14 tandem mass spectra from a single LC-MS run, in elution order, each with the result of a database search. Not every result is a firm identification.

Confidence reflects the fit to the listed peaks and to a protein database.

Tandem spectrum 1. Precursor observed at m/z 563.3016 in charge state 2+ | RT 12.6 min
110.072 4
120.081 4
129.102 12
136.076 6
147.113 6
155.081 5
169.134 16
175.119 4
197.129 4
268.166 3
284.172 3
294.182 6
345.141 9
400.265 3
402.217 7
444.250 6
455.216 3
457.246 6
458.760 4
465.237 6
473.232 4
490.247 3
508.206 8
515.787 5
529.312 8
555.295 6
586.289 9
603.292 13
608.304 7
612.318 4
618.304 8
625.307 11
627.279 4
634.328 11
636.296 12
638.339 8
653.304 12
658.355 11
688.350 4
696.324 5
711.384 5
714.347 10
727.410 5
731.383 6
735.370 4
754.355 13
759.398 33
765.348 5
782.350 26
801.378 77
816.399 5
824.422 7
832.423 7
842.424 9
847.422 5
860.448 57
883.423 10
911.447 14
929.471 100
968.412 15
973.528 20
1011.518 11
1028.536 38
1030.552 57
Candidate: PVKSQEYFK (firm)
Precursor mass error: +1.8 ppm
Peak labels:
y(7) 929.471
y(6) 801.378
y(8) 1028.536
a(2) 169.134
y(1)-H2O 129.102
y(8)-NH3 1011.518
y(5) 714.347
y(4) 586.289
int SQE 345.141
int SQEY 508.206
b(7) 832.423
y(7)(2+) 465.237
y(3) 457.246
immonium Y 136.076
y(2) 294.182
y(1) 147.113
immonium F 120.081
b(2) 197.129
int KSQE 473.232
b(8)(2+) 490.247

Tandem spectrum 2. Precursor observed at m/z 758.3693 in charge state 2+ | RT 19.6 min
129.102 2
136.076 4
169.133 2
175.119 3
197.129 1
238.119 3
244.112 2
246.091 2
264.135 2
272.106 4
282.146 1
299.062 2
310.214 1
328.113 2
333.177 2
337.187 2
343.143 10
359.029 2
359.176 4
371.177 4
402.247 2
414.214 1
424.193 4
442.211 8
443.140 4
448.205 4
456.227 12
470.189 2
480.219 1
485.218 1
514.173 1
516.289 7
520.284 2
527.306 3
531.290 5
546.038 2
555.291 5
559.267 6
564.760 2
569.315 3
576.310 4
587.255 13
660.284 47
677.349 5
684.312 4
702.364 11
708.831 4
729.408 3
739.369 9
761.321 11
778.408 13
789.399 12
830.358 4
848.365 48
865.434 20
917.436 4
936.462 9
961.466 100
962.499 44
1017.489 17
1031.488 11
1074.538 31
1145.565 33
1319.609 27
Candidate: VPC(+71.04)AIISTPDDDAK (good)
Precursor mass error: -3.0 ppm
Peak labels:
y(9) 961.466
y(8) 848.365
y(6) 660.284
y(11) 1145.565
y(10) 1074.538
y(12) 1319.609
int PC(+71.04)AI 456.227
y(7) 761.321
int PC(+71.04)A 343.143
b(4) 442.211
b(5) 555.291
int PDDD 443.140
int PC(+71.04) 272.106
y(8)-H2O 830.358
y(4) 448.205
int C(+71.04)AI 359.176
y(13)(2+) 708.831
b(3) 371.177
b(4)-H2O 424.193
int PC(+71.04)AII 569.315
int PC(+71.04)-CO 244.112
y(1)-H2O 129.102
a(2) 169.133
y(3) 333.177
int C(+71.04)A 246.091
int PDD 328.113
a(4) 414.214
b(2) 197.129

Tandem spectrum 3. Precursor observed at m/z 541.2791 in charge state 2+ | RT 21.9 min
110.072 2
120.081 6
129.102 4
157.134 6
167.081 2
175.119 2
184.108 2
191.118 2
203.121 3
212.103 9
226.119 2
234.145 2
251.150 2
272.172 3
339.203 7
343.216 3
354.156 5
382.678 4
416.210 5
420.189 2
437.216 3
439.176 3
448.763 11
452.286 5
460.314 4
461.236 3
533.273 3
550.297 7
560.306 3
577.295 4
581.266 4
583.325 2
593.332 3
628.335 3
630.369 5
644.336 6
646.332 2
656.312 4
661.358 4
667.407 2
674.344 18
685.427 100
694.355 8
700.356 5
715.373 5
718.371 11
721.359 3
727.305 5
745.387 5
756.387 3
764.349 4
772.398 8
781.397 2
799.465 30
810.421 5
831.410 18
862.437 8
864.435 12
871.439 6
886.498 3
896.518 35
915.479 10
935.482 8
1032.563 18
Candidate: AFFAAATEPR with an M+1 precursor (fair)
Peak labels:
y(8) 862.437
y(6) 644.336
immonium F 120.081
y(7) 715.373
y(2) 272.172
b(4) 437.216
y(1) 175.119
a(2) 191.118

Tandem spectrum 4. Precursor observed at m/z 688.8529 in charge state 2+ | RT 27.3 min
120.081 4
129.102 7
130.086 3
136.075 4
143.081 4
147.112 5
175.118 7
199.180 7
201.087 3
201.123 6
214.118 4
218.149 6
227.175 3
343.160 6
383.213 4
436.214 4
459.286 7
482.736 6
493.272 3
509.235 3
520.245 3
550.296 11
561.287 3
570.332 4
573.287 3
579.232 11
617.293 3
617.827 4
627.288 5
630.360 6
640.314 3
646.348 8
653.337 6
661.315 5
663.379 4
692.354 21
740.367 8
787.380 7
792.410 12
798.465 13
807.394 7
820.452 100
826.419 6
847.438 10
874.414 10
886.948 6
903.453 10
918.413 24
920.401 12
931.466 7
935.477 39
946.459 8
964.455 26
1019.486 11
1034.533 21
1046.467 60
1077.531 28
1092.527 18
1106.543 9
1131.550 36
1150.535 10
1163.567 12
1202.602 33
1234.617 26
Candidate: AAAEVDPLEAGLAK plus a sodium ion in place of a proton (+21.982 Da), site not determined (good)
Peak labels:
b(11) 1046.467
y(9) 935.477
y(12) 1234.617
b(9) 918.413
y(10) 1034.533
y(8) 798.465
b(6) 579.232
y(5) 459.286
y(1)-H2O 129.102
y(2) 218.149
b(4) 343.160
y(13)(2+) 653.337
y(2)-NH3 201.123
y(1) 147.112
y(12)(2+) 617.827
b(3) 214.118
y(6)-H2O 570.332
b(2) 143.081
y(11)-H2O(2+) 573.287
y(1)-NH3 130.086

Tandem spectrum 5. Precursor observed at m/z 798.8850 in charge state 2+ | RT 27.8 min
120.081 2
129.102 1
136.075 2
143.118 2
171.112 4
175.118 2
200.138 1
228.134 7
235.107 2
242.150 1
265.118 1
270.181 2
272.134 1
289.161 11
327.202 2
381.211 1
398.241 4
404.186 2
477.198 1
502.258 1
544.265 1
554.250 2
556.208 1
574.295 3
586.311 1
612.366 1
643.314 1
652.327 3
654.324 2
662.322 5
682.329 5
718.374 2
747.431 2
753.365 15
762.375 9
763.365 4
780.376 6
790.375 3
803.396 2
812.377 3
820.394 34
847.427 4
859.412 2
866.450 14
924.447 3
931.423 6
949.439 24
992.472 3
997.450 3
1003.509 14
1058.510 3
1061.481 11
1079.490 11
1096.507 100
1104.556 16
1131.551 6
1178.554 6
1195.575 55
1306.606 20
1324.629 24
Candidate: EYAQTHLAC(+57.02)FLSR with an M+1 precursor (firm)
Peak labels:
y(9) 1104.556
y(6) 753.365
y(8) 1003.509
y(7) 866.450
y(5) 682.329
y(11)(2+) 652.327
immonium Y 136.075
y(1) 175.118
immonium F 120.081
y(8)(2+) 502.258
a(2) 265.118
y(9)-NH3(2+) 544.265

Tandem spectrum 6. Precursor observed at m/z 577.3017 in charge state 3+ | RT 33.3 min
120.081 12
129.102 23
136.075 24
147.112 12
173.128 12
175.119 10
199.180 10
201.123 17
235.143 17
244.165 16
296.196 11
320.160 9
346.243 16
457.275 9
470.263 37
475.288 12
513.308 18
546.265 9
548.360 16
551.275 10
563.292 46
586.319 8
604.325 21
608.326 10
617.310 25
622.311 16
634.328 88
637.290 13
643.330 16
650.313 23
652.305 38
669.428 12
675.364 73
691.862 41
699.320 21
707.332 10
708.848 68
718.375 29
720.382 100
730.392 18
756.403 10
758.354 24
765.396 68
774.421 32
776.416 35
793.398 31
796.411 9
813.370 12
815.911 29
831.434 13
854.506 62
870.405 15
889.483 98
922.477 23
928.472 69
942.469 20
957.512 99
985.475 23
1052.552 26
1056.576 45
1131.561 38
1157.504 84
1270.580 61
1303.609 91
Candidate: VTLLGDATYVAEEAKK plus a sodium ion in place of a proton (+21.982 Da), site not determined (good)
Peak labels:
y(12) 1303.609
y(6) 675.364
y(13)(2+) 708.848
y(14)(2+) 765.396
y(12)(2+) 652.305
y(7) 774.421
b(8) 793.398
y(15)(2+) 815.911
immonium Y 136.075
y(1)-H2O 129.102
y(5) 604.325
b(2) 201.123
y(3) 346.243
a(2) 173.128
y(4) 475.288
y(1) 147.112
b(3)-H2O 296.196
y(4)-H2O 457.275
y(5)-H2O 586.319

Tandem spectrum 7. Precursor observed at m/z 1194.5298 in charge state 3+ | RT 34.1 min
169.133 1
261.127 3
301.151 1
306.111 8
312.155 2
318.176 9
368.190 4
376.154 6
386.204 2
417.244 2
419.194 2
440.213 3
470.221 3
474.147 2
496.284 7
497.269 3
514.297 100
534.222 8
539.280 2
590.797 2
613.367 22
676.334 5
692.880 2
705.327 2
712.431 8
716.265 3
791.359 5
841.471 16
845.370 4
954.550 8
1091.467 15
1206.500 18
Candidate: SAM(+15.99)LDPDVQVHDANDDLDDADDQDLEVVPVGNK with an M+1 precursor (tentative); or SAM(+15.99)LDPDVQVHDAN(+0.98)DDLDDADDQDLEVVPVGNK (speculative); or SAM(+15.99)LDPDVQ(+0.98)VHDANDDLDDADDQDLEVVPVGNK (speculative); or SAM(+15.99)LDPDVQVHDANDDLDDADDQ(+0.98)DLEVVPVGNK (speculative)
The 1 Da shift has two readings: isotope or deamidation.
Peak labels under the best match:
y(5) 514.297
y(6) 613.367
y(8) 841.471
y(3) 318.176
b(5) 534.222
y(7) 712.431
b(3) 306.111
y(9) 954.550
int M(+15.99)LD 376.154
b(8) 845.370
int PVGN 368.190
int PDVQ 440.213
y(5)-NH3 497.269
int M(+15.99)L 261.127
b(5)-CH4SO 470.221
y(4) 417.244
int PDV 312.155
int PDVQV 539.280
b(4) 419.194
int DDQD 474.147
y(3)-NH3 301.151

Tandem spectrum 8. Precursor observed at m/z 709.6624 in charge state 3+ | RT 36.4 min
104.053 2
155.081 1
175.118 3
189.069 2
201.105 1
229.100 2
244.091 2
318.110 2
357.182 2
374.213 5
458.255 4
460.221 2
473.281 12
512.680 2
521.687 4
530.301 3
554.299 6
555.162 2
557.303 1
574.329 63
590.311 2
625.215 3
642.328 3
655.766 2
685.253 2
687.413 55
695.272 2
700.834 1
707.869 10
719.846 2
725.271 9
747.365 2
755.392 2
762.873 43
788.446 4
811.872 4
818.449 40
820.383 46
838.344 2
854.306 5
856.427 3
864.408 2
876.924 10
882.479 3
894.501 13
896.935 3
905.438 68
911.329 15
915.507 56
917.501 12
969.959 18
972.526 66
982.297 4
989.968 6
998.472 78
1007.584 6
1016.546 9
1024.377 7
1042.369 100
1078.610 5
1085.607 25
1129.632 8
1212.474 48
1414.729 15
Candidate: MGEGLDSNTDIGPMITVQAR with a sodium ion in place of a proton (+21.982 Da); the site is not settled (good)
Peak labels:
b(10) 1042.369
y(19)(2+) 998.472
y(17)(2+) 905.438
y(9) 972.526
y(5) 574.329
y(8) 915.507
y(6) 687.413
b(12) 1212.474
y(15)(2+) 820.383
y(14)(2+) 762.873
y(7) 818.449
y(10) 1085.607
y(18)(2+) 969.959
y(4) 473.281
y(16)(2+) 876.924
y(3) 374.213
y(8)(2+) 458.255
y(15)-NH3(2+) 811.872
y(1) 175.118
b(2) 189.069
b(3) 318.110
int PM 229.100
immonium M 104.053
int GEG 244.091
int PM-CO 201.105
y(5)-NH3 557.303
int GP 155.081

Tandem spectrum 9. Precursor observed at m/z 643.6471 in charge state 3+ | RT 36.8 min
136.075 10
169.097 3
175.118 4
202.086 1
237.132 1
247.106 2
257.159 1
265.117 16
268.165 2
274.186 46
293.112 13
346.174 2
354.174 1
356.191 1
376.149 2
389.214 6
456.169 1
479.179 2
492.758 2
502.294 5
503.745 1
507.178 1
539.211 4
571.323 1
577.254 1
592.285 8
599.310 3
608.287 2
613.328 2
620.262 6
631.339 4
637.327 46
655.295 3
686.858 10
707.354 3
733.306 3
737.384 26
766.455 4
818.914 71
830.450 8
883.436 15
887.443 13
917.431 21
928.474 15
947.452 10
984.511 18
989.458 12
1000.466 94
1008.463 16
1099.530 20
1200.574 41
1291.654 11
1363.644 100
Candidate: unidentified

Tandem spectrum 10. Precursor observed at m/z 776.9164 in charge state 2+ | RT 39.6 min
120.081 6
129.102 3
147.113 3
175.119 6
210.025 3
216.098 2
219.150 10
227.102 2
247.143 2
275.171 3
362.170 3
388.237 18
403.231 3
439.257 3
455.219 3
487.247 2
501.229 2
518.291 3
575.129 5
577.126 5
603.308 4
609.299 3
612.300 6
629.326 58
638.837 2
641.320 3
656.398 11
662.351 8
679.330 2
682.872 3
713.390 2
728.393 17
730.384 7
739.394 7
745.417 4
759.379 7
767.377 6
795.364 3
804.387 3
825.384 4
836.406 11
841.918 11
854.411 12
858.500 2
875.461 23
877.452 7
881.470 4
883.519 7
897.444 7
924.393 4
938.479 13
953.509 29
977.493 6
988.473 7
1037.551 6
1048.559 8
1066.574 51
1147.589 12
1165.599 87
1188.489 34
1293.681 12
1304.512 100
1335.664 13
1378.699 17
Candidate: TSAQVLVDTIDLGAK and a sodium ion in place of a proton (+21.982 Da), position not fixed by the fragments (good)
Peak labels:
y(10) 1066.574
y(9) 953.509
b(13) 1335.664
y(12) 1293.681
y(8) 854.411
y(8)-H2O 836.406
y(10)-H2O 1048.559
y(7) 739.394
y(1) 147.113
y(13)(2+) 682.872
y(1)-H2O 129.102
y(3) 275.171
y(12)-NH3(2+) 638.837
b(5) 487.247

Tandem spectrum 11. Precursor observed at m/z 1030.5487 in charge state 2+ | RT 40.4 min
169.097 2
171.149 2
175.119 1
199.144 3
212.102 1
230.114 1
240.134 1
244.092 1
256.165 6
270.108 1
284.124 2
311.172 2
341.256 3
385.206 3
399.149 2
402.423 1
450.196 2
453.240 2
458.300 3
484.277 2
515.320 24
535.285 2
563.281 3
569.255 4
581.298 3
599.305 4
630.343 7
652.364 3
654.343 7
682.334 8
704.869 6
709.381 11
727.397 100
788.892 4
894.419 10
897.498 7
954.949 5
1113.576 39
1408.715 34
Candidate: VVGIDPAPGDELGIPN(+0.98)GPTIK (good)
Precursor mass error: -0.4 ppm
Peak labels:
y(7) 727.397
y(14) 1408.715
y(5) 515.320
y(7)-H2O 709.381
y(9) 897.498
y(6) 630.343
y(14)(2+) 704.869
b(3) 256.165
int PGDELG 569.255
b(7) 652.364
b(2) 199.144
int VGID 385.206
y(4) 458.300
int PGDE 399.149
a(2) 171.149
b(5) 484.277
int PA 169.097
int DPA 284.124
int PGD 270.108

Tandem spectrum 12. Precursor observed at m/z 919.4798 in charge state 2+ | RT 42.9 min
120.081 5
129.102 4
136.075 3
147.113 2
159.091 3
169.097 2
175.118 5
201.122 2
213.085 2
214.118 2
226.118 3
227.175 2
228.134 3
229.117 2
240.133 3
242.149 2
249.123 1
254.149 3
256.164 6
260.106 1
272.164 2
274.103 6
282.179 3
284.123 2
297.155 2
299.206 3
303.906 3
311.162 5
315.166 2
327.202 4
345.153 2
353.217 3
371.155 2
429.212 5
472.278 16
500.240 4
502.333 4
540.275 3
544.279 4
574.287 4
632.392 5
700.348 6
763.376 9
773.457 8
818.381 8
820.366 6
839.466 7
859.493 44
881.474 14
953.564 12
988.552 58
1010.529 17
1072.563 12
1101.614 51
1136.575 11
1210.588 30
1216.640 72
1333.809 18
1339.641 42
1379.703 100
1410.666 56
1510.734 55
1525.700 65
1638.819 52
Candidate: VVGAMYDLESGNVTLIR with an M+1 precursor (firm)
Peak labels:
y(12) 1379.703
y(11) 1216.640
y(9) 988.552
y(13) 1510.734
y(15) 1638.819
y(10) 1101.614
y(8) 859.493
int ESG 274.103
b(3) 256.164
y(1) 175.118
b(4) 327.202
y(4) 502.333
immonium Y 136.075
a(4) 299.206
int VGA 228.134
int NVT-H2O 297.155
int LI 227.175
int NV 214.118
int VT 201.122
int DL 229.117
int NVT 315.166
int GAM 260.106

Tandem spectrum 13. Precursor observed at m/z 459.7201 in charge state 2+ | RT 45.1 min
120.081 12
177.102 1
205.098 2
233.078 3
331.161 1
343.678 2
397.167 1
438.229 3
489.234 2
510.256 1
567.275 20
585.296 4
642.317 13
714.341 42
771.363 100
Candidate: FGFGIVAGE with a sodium ion in place of a proton (+21.982 Da) (unlocalised) (good)
Peak labels:
y(8) 771.363
y(7) 714.341
y(6) 567.275
immonium F 120.081
b(2) 205.098
y(5) 510.256
a(2) 177.102
y(4) 397.167

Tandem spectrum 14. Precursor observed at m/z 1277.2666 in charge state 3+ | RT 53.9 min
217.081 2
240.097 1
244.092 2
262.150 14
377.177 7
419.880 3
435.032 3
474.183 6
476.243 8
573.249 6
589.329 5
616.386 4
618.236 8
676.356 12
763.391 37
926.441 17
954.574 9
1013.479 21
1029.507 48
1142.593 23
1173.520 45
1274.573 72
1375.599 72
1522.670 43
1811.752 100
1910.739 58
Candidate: SASENELKGILGFTDEQVVSSDFTTC(+57.02)SYSSIVDSR with an M+1 precursor (good)
Peak labels:
y(16) 1811.752
y(12) 1375.599
y(11) 1274.573
b(10) 1029.507
y(10) 1173.520
y(13) 1522.670
y(7) 763.391
b(11) 1142.593
y(9) 1013.479
y(8) 926.441
y(2) 262.150
y(6) 676.356
b(6) 618.236
y(4) 476.243
y(3) 377.177
y(5) 589.329
int EN 244.092
int SE 217.081

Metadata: Sample species: Polytomella sp. SAG 198.80. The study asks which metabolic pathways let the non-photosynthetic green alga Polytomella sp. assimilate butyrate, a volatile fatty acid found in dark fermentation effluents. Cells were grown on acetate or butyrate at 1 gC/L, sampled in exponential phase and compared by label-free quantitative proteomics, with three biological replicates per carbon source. Proteins were proteolysed with trypsin. Run on Q Exactive HF.